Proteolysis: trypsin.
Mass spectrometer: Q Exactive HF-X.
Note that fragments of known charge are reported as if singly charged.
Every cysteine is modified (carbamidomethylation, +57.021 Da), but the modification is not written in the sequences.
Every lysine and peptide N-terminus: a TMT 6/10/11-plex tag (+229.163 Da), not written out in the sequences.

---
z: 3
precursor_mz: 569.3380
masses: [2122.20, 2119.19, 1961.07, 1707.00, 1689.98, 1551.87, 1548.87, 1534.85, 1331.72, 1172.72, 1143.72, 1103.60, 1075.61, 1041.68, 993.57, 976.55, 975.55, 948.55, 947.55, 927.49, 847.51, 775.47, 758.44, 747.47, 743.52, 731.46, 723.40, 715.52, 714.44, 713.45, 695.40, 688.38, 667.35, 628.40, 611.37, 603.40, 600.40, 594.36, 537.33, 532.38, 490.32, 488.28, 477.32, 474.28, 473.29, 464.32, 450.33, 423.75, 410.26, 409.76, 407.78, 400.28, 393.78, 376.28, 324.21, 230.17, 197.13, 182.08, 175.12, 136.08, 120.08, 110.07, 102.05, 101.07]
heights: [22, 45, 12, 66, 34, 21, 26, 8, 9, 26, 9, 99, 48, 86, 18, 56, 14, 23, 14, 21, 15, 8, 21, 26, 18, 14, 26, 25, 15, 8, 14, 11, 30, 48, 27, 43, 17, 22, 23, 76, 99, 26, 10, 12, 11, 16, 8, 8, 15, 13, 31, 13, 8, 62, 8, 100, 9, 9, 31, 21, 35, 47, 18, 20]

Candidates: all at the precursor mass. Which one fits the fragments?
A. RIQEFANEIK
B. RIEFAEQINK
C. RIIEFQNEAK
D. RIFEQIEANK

It is B, RIEFAEQINK.

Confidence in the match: high
What each peak is: immonium Q = 101.07 | immonium E = 102.05 | immonium F = 120.08 | whole tag = 230.17 | y1 = 376.28 | b5++ = 423.75 | y2-NH3 = 473.29 | b6++ = 488.28 | y2 = 490.32 | a3 = 600.40 | y3 = 603.40 | b3-NH3 = 611.37 | b3 = 628.40 | y4-H2O = 713.45 | y4-NH3 = 714.44 | y4 = 731.46 | a4 = 747.47 | b4-NH3 = 758.44 | b4 = 775.47 | a6 = 947.55 | b6 = 975.55 | a7 = 1075.61 | b7 = 1103.60